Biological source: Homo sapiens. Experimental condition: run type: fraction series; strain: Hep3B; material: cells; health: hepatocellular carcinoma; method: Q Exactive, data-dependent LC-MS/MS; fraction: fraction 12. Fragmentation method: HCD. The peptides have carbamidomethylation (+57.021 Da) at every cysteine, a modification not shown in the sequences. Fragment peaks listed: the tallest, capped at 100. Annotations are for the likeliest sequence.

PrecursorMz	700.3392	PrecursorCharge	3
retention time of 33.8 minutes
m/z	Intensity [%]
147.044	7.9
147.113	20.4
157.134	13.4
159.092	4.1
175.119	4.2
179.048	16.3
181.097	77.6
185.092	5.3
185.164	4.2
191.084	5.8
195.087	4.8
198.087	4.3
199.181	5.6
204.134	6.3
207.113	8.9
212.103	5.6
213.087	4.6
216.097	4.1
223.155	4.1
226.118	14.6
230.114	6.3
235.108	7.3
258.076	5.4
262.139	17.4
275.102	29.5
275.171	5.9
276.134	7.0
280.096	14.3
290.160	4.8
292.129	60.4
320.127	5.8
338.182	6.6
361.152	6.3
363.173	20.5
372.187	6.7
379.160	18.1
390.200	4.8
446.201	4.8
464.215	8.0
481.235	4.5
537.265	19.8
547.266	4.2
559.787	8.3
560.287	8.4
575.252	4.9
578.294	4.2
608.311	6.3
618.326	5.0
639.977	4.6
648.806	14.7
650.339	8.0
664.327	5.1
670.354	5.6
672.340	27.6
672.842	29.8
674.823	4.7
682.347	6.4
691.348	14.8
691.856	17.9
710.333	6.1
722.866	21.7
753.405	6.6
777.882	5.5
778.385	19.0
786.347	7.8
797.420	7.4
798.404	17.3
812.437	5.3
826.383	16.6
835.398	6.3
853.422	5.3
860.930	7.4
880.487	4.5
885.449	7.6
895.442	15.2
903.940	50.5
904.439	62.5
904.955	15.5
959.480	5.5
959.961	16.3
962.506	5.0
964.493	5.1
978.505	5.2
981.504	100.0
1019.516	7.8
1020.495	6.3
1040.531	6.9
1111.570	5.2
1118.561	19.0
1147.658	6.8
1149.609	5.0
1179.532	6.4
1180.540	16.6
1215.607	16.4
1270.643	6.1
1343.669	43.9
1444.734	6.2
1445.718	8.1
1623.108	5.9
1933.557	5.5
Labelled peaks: y1 +K at 147.113; y2 +D at 262.139; y3 +Q at 390.200; y4 +F at 537.265; y6 +FL at 797.420; y8 +PS at 981.504; y9 +H at 1118.561; y9++ at 559.787; y11 +PQ at 1343.669; y11++ at 672.340; y12 +T at 1444.734; y12++ at 722.866; y15++ +SFQ at 903.940; b2 +YQ at 292.129; b3 +S at 379.160; y3-H2O at 372.187; y13-H2O++ at 777.882; y13-NH3++ at 778.385; y15-NH3++ at 895.442; b2-NH3 at 275.102; b3-H2O at 361.152; PS internal at 185.092; QS-H2O internal at 198.087; SF-CO internal at 207.113; QT-H2O internal at 212.103; QS internal at 216.097; PQ internal at 226.118; QT internal at 230.114; SF internal at 235.108; FQ internal at 276.134; SFQT internal at 464.215; y9++ iso1 at 560.287; y11++ iso1 at 672.842; y15++ iso1 at 904.439
Putative peptide: YQSFQTPQHPSFLFQDK with an M+1 precursor (probable, 90%)
Chemical formula: C98H136N24O28; Protein match: Galectin-3-binding protein (LGALS3BP, Q08380); Position in protein: 458-474; Organism: Homo sapiens; Precursor neutral mass: 2097.996 Da (M+1 peak)